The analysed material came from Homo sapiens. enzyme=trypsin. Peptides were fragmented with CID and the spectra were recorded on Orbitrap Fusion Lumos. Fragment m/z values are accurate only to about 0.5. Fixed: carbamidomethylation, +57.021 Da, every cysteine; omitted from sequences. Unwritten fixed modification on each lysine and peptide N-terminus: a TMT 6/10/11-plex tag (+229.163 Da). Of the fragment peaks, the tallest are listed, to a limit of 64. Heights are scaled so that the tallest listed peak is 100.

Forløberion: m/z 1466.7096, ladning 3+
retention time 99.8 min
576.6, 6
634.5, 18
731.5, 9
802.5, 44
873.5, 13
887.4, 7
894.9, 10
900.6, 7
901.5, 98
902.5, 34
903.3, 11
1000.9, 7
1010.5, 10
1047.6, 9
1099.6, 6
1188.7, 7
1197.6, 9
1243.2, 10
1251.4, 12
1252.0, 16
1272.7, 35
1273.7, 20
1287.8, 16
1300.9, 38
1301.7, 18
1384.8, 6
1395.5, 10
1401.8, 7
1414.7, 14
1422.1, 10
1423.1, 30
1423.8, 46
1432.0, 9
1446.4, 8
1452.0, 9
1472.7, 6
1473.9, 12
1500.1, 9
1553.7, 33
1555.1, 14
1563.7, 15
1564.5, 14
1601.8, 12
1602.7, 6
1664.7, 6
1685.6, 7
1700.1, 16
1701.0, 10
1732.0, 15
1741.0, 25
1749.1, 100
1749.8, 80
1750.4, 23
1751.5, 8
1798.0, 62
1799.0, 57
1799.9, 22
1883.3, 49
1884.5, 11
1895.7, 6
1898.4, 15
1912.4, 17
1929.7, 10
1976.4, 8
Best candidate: STSEPAVPPEEAEPHTEPEEQVPVEAEPQNIEDEAK picked at isotope +1 (confidence 50%); alternatively STSEPAVPPEEAEPHTEPEEQ[+0.9840]VPVEAEPQNIEDEAK (confidence 25%); alternatively other (confidence 25%)
Either deamidation, or the instrument picked a heavier isotope.
Fragment assignments under the best match:
ion	m/z
y3	576.6
b4	634.5
b5	731.5
b6	802.5
b7	901.5
b7 13C	902.5
y7	1047.6
b21(2+)	1251.4
y9	1272.7
y9 13C	1273.7
b22(2+)	1300.9
y10-NH3	1384.8
y10	1401.8
y23(2+)	1423.1
y11	1472.7
b13	1553.7
b27(2+)	1563.7
y12	1601.8
y12 13C	1602.7
y29(2+)	1749.1
y14	1798.0
y14 13C	1799.0